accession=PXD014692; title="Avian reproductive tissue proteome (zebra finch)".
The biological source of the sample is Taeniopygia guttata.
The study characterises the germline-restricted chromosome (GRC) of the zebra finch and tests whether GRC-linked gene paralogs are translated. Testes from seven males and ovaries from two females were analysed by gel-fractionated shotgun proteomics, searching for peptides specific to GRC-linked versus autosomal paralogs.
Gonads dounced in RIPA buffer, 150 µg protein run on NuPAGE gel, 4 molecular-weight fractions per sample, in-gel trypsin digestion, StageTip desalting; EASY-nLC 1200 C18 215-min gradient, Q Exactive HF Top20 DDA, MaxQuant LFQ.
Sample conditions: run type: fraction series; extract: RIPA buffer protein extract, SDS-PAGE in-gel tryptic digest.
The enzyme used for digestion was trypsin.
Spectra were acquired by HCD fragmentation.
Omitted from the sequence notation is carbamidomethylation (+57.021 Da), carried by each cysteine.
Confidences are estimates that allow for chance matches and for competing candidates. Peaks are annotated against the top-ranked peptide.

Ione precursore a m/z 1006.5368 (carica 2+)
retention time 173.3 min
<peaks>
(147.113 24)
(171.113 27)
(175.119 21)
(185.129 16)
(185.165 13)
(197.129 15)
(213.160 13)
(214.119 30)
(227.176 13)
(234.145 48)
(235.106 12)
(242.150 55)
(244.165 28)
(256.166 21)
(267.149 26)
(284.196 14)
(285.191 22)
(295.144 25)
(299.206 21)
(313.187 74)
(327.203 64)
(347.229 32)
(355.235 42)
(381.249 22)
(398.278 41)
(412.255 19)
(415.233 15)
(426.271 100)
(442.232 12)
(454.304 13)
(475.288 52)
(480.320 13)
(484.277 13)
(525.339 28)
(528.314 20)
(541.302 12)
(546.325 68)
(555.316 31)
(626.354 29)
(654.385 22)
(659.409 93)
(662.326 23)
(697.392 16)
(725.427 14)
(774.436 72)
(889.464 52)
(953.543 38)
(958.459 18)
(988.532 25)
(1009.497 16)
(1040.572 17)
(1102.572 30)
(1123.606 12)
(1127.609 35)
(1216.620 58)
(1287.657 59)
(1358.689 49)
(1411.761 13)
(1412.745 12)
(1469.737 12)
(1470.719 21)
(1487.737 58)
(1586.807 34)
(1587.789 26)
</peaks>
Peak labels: y1 (147.11) | y2 (234.15) | y3 (347.23) | y5 (475.29) | y6 (546.33) | y7 (659.41) | y8 (774.44) | y9 (889.46) | y10 (988.53) | y11 (1102.57) | y12 (1216.62) | y13 (1287.66) | y14 (1358.69) | y15 (1487.74) | y16 (1586.81) | b2 (171.11) | b3 (242.15) | b4 (313.19) | b5 (426.27) | b6 (525.34) | b7 (654.39) | b8 (725.43) | b12 (1123.61) | y6-H2O (528.31) | y15-H2O (1469.74) | y15-NH3 (1470.72) | a4 (285.19) | a5 (398.28) | internal-AL (185.13) | internal-LV-CO (185.17) | internal-LV (213.16) | internal-NV (214.12) | internal-AAL (256.17) | internal-ALV (284.20) | internal-AAAL (327.20) | internal-AALV (355.24)
Leading candidate: VAAALVEAANNVDDLAGALSK (99%)
PTMs: none; Theoretical neutral mass: 2011.0586 Da; Precursor error: +0.2 ppm; Bond coverage: 18 of 20; Observed mass: 2011.059 Da; Residues whose order the peaks leave open: V1-A2, G17-A18